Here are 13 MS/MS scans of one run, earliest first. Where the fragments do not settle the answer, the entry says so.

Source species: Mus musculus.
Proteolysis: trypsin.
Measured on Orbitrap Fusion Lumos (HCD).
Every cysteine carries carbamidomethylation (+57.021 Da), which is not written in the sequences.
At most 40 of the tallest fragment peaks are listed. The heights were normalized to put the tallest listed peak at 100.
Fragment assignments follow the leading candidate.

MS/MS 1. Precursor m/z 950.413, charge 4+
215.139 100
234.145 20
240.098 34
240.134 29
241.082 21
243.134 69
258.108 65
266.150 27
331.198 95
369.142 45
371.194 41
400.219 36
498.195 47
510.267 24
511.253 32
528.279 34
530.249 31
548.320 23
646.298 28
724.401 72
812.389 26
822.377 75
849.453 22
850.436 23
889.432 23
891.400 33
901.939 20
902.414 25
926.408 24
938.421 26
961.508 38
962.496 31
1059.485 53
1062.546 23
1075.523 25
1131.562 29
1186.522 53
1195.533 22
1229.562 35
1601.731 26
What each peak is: 234.145 y2, 331.198 y3, 498.195 y4, 822.377 y7, 243.134 b2, 371.194 b3, 1186.522 b10, 400.219 y4-98, 528.279 y5-98, 724.401 y7-98, 891.400 y8-98, 1059.485 y10-98, 530.249 y10-98^2, 215.139 a2, 240.098 internal EQ-18, 258.108 internal EQ, 646.298 internal PGS[Phospho]PVK
Shortlist:
  LEQEQEGEKDIATEKPGS[Phospho]PVKST[Phospho]PAS[Phospho]PVQS[Phospho]PSK: 35%
  LEQEQEGEKDIATEKPGS[Phospho]PVKS[Phospho]TPAS[Phospho]PVQS[Phospho]PSK: 20%
  LEQEQEGEKDIATEKPGSPVKS[Phospho]T[Phospho]PAS[Phospho]PVQS[Phospho]PSK: 10%
  LEQEQEGEKDIAT[Phospho]EKPGSPVKST[Phospho]PAS[Phospho]PVQS[Phospho]PSK: 10%

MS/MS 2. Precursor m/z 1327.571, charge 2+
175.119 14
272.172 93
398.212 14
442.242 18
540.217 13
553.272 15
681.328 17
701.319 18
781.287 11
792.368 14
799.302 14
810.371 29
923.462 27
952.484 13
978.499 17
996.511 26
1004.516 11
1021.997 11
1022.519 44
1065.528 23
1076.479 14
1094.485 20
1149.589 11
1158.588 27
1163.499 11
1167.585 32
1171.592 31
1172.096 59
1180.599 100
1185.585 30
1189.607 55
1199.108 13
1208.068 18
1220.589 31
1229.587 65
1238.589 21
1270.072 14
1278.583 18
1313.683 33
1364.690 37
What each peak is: 175.119 y1, 272.172 y2, 540.217 y4, 799.302 y7, 1094.485 y10, 553.272 b5, 681.328 b7, 810.371 b8, 923.462 b9, 1022.519 b10, 442.242 y4-98, 701.319 y7-98, 781.287 y7-18, 996.511 y10-98, 1076.479 y10-18, 1163.499 y11-98, 792.368 b8-18, 1004.516 b10-18, 1278.583 parent-98^2
Shortlist:
  AKTDHGAEIVY[Phospho]KS[Phospho]PVVSGDTS[Phospho]PR: 90%
Elemental formula: C104H171N30O45P3

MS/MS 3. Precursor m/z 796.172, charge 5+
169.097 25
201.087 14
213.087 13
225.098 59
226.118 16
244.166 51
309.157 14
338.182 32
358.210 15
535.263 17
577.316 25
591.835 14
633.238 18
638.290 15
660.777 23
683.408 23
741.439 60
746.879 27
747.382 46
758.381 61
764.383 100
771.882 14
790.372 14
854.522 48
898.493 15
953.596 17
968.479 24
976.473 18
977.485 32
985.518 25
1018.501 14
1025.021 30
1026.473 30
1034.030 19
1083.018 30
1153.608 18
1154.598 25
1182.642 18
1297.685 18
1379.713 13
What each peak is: 244.166 y2, 683.408 y7, 898.493 y10, 985.518 y11, 1153.608 y13, 577.316 y13^2, 1379.713 y15, 633.238 b6-98
Shortlist:
  GNKS[Phospho]PS[Phospho]PPPDGSPAATPEIRVNHEPEPASGASPGATIPK at M+2: 15%
  GNKS[Phospho]PSPPPDGS[Phospho]PAATPEIRVNHEPEPASGASPGATIPK at M+2: 15%
  GNKS[Phospho]PSPPPDGSPAAT[Phospho]PEIRVNHEPEPASGASPGATIPK at M+2: 10%
  GNKSPS[Phospho]PPPDGS[Phospho]PAATPEIRVNHEPEPASGASPGATIPK at M+2: 10%

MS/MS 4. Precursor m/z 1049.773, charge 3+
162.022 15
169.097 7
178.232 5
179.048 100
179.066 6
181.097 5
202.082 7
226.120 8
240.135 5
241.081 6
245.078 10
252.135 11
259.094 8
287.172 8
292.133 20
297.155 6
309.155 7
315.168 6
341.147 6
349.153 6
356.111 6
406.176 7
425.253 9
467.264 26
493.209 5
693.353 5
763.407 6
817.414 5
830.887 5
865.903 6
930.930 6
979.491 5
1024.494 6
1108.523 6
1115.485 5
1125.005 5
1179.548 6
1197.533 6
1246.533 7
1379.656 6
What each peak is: 179.048 y1, 292.133 y2, 349.153 y3, 406.176 y4, 493.209 y5, 865.903 b18^2, 467.264 b5-98, 763.407 b8-98, 1115.485 b22-17^2, 169.097 internal PA, 202.082 internal SGG, 226.120 internal PQ, 241.081 internal EE-18, 245.078 internal ED, 259.094 internal EE, 297.155 internal PQA, 315.168 internal SGGL, 341.147 internal PDGA, 425.253 internal PQAK
Shortlist:
  KS[Phospho]PATPQAKPDGAAGMAAEEEEDEYSGGLC at M+1: 45%
  KSPAT[Phospho]PQAKPDGAAGMAAEEEEDEYSGGLC at M+1: 45%

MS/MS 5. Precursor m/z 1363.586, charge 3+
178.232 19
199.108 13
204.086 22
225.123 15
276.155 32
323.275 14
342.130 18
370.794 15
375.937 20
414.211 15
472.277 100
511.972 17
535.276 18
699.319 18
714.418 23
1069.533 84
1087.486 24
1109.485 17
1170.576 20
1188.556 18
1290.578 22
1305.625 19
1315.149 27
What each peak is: 276.155 y2, 472.277 y4, 1069.533 y9, 535.276 y9^2, 1170.576 y10, 342.130 b3-18, 1087.486 b11-98, 199.108 internal TP
Shortlist:
  ETEVSKGSAES[Phospho]PDEGITTTEGEGECEQTPEELEPVEK at M+1: 30%
  ETEVSKGS[Phospho]AESPDEGITTTEGEGECEQTPEELEPVEK at M+1: 10%
  ETEVS[Phospho]KGSAESPDEGITTTEGEGECEQTPEELEPVEK at M+1: 5%

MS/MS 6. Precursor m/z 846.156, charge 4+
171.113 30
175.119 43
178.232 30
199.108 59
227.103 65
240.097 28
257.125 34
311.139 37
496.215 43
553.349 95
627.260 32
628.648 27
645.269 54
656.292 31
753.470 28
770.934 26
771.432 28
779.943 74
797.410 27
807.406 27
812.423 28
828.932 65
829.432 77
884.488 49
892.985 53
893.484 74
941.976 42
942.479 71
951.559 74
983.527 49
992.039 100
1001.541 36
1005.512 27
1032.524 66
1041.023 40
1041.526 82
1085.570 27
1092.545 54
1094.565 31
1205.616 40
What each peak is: 175.119 y1, 553.349 y5, 753.470 y7, 951.559 y9, 1205.616 y11, 828.932 y15^2, 941.976 y17^2, 1041.023 y19^2, 645.269 b6, 779.943 y15-98^2, 892.985 y17-98^2, 992.039 y19-98^2, 1032.524 y19-17^2, 240.097 b2-18, 311.139 b3-18, 496.215 b5-18, 627.260 b6-18, 171.113 internal PT-28, 199.108 internal PT, 227.103 internal PE, 257.125 internal QAG, 829.432 y15^2 iso1, 893.484 y17-98^2 iso1, 942.479 y17^2 iso1, 1041.526 y19^2 iso1
Shortlist:
  EQAGQMPETAAGEPTPEPPRTSS[Phospho]PTSLPPLAR at M+1: 60%
  EQAGQMPETAAGEPTPEPPRTS[Phospho]SPTSLPPLAR at M+1: 15%
  EQAGQMPETAAGEPTPEPPRT[Phospho]SSPTSLPPLAR at M+1: 10%

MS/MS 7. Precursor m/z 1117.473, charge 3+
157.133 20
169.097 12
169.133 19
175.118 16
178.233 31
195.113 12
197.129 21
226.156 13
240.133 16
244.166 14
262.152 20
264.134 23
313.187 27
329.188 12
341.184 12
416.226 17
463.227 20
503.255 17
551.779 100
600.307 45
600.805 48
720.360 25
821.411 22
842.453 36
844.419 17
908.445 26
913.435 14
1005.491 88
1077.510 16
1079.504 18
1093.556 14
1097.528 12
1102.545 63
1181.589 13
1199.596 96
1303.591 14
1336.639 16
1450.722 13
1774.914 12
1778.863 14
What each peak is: 175.118 y1, 262.152 y2, 463.227 y4, 720.360 y7, 821.411 y8, 908.445 y9, 1005.491 y10, 503.255 y10^2, 1102.545 y11, 551.779 y11^2, 1199.596 y12, 600.307 y12^2, 313.187 b3, 1181.589 y12-18, 157.133 a2, 195.113 internal PP, 600.805 y12^2 iso1
Shortlist:
  AIQAGCS[Phospho]QEEDSVSLQS[Phospho]LSPPPSTGSLSNSR at M+1: 15%
  AIQAGCS[Phospho]QEEDSVSLQSLS[Phospho]PPPSTGSLSNSR at M+1: 15%
  AIQAGCSQEEDSVSLQS[Phospho]LS[Phospho]PPPSTGSLSNSR at M+1: 15%
  AIQAGCSQEEDS[Phospho]VSLQS[Phospho]LSPPPSTGSLSNSR at M+1: 10%

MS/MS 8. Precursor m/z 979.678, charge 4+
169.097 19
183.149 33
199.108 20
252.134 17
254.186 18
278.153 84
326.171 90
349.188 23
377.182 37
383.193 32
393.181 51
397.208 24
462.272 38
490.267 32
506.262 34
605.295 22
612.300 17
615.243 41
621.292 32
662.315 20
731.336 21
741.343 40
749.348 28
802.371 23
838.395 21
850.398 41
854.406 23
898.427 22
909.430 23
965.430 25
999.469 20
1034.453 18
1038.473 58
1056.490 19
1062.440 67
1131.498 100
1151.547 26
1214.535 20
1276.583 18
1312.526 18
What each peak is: 278.153 y2, 393.181 y3, 506.262 y4, 621.292 y5, 749.348 y6, 850.398 y7, 965.430 y8, 615.243 y10^2, 838.395 b9, 909.430 b10, 1038.473 b11, 1151.547 b12, 731.336 y6-18, 1034.453 y9-98, 1131.498 y10-98, 1312.526 y11-18, 377.182 b4-18, 490.267 b5-18, 605.295 b6-18, 662.315 b7-18, 199.108 a2, 169.097 internal PA, 326.171 internal PLN[Deamidated], 383.193 internal PLN[Deamidated]G, 397.208 internal APLN[Deamidated]
Shortlist:
  EPAPLN[Deamidated]GSAAELPAT[Phospho]KEENQTGPTTTPS[Phospho]DTQDLDMK: 90%
Elemental formula: C156H253N41O70P2S

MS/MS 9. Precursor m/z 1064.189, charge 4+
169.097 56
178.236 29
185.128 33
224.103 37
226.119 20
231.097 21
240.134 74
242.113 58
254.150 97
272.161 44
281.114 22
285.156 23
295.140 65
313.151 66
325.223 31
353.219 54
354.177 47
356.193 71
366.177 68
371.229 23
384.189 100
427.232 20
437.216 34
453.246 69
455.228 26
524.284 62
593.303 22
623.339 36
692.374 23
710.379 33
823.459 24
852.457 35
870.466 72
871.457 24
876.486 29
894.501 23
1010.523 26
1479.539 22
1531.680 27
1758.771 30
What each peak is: 870.466 y8, 1479.539 b14, 852.457 y8-18, 427.232 y8-17^2, 1010.523 y10-18
Shortlist:
  HTSDYEDTDTEGGAY[Phospho]TDQELDETLN[Deamidated]DEVGTPPESAITR at M+1: 30%
  HTSDYEDTDTEGGAY[Phospho]TDQELDETLNDEVGTPPESAITR at M+2: 10%
  HTSDYEDTDTEGGAY[Phospho]TDQ[Deamidated]ELDETLNDEVGTPPESAITR at M+1: 10%
  HTSDYEDTDTEGGAYTDQELDETLNDEVGT[Phospho]PPESAITR at M+2: 5%

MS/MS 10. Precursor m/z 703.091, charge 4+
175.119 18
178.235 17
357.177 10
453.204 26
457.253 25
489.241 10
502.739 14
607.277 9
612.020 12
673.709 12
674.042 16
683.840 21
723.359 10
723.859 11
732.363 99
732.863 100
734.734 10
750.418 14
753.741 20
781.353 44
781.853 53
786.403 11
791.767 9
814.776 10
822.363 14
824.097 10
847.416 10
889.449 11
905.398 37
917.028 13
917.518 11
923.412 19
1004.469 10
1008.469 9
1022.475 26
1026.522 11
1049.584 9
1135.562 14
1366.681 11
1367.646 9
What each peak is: 175.119 y1, 457.253 y4, 781.353 y13^2, 607.277 b6, 822.363 b8, 923.412 b9, 1022.475 b10, 1135.562 b11, 889.449 y8-98, 1026.522 y9-98, 1366.681 y12-98, 683.840 y12-98^2, 732.363 y13-98^2, 905.398 b9-18, 1004.469 b10-18, 732.863 y13-98^2 iso1, 781.853 y13^2 iso1
Shortlist:
  PPPGEESQTVILPPGWHSYLS[Phospho]PQGR: 70%
  PPPGEESQTVILPPGWHS[Phospho]YLSPQGR: 20%

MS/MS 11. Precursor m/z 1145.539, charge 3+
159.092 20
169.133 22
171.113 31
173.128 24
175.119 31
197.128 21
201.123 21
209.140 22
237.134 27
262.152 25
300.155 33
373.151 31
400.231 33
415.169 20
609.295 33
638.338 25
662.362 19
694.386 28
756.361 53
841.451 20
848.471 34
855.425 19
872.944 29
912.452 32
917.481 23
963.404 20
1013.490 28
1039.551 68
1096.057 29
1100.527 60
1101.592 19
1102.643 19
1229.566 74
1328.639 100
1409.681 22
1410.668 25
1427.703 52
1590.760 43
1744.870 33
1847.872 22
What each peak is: 175.119 y1, 262.152 y2, 694.386 y6, 841.451 y7, 1039.551 y9, 237.134 b2, 662.362 b7, 848.471 b9, 1409.681 b15, 917.481 b10-18, 1013.490 b21-18^2, 209.140 a2
Shortlist:
  HVPASAVVSSAMNSAPVLGTS[Phospho]PSS[Phospho]PTFTFALSR at M+1: 50%
  HVPASAVVSSAMNSAPVLGT[Phospho]SPSS[Phospho]PTFTFALSR at M+1: 15%
  HVPASAVVSSAMNSAPVLGT[Phospho]S[Phospho]PSSPTFTFALSR at M+1: 10%
  HVPASAVVSSAMNSAPVLGTS[Phospho]PS[Phospho]SPTFTFALSR at M+1: 5%

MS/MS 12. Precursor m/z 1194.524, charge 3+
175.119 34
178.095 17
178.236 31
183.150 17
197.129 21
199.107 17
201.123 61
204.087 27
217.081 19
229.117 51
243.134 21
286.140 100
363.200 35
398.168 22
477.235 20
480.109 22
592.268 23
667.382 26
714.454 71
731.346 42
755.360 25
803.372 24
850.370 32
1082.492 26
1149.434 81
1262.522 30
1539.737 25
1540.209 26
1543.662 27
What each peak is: 175.119 y1, 363.200 y3, 477.235 y4, 592.268 y5, 850.370 y7, 229.117 b2, 286.140 b3, 1149.434 y10-98, 1262.522 y11-98, 201.123 a2, 217.081 internal SE, 243.134 internal EL
Shortlist:
  DLGLPPDSASTVLSSELESSSFIDS[Phospho]DEEDNTSR at M+2: 85%
Elemental formula: C144H228N37O67P

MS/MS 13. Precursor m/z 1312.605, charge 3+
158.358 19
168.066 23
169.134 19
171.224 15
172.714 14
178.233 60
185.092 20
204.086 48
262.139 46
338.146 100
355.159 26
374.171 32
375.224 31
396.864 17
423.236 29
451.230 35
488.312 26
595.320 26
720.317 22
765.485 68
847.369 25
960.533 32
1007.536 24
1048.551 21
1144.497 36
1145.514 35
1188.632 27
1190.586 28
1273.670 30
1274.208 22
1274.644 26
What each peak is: 262.139 y2, 375.224 y3, 488.312 y4, 960.533 y8, 1273.670 y11, 338.146 b3, 451.230 b4, 423.236 y7-18^2, 1144.497 b10-98, 374.171 internal PFE
Shortlist:
  AEHICTYSLS[Phospho]PSELPVASVEKDS[Phospho]PESPFEVIIDK at M+2: 25%
  AEHICTYS[Phospho]LSPSELPVASVEKDS[Phospho]PESPFEVIIDK at M+2: 5%
  AEHICTYSLS[Phospho]PSELPVAS[Phospho]VEKDSPESPFEVIIDK at M+2: 5%
  AEHICTYSLS[Phospho]PS[Phospho]ELPVASVEKDSPESPFEVIIDK at M+2: 5%